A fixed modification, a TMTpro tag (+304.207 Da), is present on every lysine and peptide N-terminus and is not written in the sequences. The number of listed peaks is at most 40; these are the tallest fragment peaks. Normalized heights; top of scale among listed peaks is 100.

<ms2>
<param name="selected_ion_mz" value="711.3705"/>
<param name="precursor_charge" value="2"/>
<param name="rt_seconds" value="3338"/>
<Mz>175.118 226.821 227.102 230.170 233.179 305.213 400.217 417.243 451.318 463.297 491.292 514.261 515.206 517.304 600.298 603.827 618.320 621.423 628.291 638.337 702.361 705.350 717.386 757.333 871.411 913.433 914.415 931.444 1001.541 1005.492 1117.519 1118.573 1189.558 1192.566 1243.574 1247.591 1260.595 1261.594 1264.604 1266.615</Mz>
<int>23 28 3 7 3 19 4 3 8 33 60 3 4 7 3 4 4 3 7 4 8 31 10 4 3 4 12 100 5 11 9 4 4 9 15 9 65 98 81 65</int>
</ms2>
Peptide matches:
1. WPESSNLER (very strong)
Elemental formula: C56[13C]7H97N15[15N]2O20 | Calculated mass: 1420.7271 Da | Error: -0.5 ppm | Intensity explained: 44% | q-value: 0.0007 | Source protein: DOMON-like domain-containing protein (Bd2499, Q6MKA7) | Location: 45-53 | Taxon: Bdellovibrio bacteriovorus | Observed mass: 1420.726 Da
Peak annotations: 931.444 -> y8; 491.292 -> b1; 463.297 -> a1; 705.350 -> y6; 175.118 -> y1; 305.213 -> cleaved tag; 914.415 -> y8-17; 1005.492 -> b6; 717.386 -> b3; 702.361 -> parent-18^2; 628.291 -> int PESSNL; 913.433 -> y8-18; 400.217 -> y3-17; 515.206 -> int PESSN; 1118.573 -> b7; 618.320 -> y5; 417.243 -> y3; 514.261 -> y4-17

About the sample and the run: Source species: Bdellovibrio bacteriovorus HD100. Sample conditions: strain: HD100 and K-12 MG1655; material: cell pellet; genotype: wild type; medium: Ca/HEPES buffer. The proteins underwent trypsin digestion. MS/MS acquired on Orbitrap Fusion Lumos.